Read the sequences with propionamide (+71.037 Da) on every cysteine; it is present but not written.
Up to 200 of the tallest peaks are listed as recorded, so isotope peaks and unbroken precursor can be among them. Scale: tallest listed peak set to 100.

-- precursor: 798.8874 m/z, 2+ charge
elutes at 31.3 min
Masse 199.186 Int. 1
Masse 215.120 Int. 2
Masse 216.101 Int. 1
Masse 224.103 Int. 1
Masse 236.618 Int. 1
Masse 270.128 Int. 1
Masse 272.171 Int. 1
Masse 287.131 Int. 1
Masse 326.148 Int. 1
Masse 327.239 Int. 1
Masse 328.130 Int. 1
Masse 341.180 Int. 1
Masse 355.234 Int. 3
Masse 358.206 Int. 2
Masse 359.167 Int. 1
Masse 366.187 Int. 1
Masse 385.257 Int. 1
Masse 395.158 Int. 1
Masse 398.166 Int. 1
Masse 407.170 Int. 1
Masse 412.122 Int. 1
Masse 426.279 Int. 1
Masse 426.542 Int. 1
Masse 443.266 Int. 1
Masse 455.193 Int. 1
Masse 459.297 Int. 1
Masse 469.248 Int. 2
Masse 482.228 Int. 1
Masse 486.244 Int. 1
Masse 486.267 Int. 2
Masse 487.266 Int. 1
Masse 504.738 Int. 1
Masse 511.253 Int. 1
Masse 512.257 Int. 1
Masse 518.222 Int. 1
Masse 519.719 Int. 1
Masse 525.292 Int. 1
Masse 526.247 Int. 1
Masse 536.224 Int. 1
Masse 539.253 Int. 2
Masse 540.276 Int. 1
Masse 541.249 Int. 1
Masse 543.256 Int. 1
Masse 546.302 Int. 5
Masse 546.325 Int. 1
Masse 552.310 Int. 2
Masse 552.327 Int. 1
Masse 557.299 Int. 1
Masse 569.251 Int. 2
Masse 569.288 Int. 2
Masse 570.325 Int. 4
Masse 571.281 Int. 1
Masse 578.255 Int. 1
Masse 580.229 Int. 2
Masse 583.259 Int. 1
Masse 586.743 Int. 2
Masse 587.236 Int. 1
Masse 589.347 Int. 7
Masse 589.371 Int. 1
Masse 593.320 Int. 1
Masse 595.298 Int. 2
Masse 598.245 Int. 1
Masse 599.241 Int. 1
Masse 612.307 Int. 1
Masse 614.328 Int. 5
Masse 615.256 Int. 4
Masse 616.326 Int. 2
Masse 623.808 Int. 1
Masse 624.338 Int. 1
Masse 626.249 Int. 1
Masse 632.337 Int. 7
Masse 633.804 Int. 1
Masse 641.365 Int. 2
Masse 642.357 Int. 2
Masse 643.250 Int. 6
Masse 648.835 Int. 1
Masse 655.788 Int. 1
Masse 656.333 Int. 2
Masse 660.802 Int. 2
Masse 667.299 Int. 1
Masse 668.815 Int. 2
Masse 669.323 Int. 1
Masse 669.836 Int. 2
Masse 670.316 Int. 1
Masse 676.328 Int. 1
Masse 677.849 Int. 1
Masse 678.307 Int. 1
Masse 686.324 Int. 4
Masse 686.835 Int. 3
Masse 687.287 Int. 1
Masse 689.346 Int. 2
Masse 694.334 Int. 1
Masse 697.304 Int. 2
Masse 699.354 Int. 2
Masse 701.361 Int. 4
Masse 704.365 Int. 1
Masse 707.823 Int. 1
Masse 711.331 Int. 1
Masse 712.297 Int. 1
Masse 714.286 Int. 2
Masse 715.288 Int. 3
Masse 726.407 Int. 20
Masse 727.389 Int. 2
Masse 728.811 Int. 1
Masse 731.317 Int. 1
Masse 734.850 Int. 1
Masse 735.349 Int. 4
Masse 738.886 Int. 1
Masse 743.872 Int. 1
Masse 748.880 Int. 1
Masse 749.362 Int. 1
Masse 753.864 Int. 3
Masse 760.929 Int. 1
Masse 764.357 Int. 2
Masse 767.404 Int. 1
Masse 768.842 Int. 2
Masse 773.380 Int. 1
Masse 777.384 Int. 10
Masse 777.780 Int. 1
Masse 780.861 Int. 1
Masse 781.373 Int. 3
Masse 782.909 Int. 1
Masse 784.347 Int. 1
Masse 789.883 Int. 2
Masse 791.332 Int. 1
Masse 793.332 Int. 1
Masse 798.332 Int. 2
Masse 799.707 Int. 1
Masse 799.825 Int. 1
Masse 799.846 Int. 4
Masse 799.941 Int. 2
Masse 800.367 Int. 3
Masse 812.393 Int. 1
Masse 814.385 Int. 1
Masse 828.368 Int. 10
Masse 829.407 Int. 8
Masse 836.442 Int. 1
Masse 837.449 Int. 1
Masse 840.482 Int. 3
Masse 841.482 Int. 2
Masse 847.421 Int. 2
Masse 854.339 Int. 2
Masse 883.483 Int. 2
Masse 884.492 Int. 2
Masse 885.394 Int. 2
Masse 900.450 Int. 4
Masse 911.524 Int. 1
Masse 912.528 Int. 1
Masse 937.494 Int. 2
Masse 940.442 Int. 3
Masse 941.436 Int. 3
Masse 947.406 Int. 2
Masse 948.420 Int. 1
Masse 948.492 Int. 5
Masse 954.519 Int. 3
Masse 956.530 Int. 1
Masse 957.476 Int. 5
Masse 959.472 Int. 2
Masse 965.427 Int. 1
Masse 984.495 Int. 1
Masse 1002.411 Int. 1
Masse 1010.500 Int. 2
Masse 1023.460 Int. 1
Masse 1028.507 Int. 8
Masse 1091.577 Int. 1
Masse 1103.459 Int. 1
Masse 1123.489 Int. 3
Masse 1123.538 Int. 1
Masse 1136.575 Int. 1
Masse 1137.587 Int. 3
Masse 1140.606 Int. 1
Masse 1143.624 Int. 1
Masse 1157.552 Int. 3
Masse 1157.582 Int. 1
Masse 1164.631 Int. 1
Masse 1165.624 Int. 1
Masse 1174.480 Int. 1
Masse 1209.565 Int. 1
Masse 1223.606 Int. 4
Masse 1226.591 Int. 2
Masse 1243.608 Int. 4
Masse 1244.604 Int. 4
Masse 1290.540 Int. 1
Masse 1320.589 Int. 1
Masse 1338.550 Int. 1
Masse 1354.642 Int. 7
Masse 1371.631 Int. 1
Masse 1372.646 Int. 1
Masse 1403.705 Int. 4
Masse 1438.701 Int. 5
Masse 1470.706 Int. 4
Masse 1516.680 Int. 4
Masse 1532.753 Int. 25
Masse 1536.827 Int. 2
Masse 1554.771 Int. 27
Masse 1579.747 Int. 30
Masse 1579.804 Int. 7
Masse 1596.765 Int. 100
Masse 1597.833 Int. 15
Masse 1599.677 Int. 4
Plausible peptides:
1. GACASHVSTM(ox)ASFLK: 90%
Error: +10.4 ppm; Share of listed intensity explained: 4%; Bonds covered: 8 of 14; Measured neutral mass: 1595.760 Da; Residues the ladder does not order: G1-A2, C3-A4, M10-A11, S12-K15
Ion assignments:
ion	m/z
y11	1223.606
y8	900.450
precursor-H2O++	789.883
b6-H2O	580.229
b12-H2O++	586.743
b7	697.304
b9	885.394
y10	1136.575
b6	598.245
b11	1103.459
y13++	734.850
y11++	612.307
b8	784.347

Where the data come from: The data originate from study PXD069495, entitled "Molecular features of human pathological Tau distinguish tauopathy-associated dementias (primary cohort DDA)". The sample originates from Homo sapiens. enzyme=trypsin. Instrument: timsTOF Pro.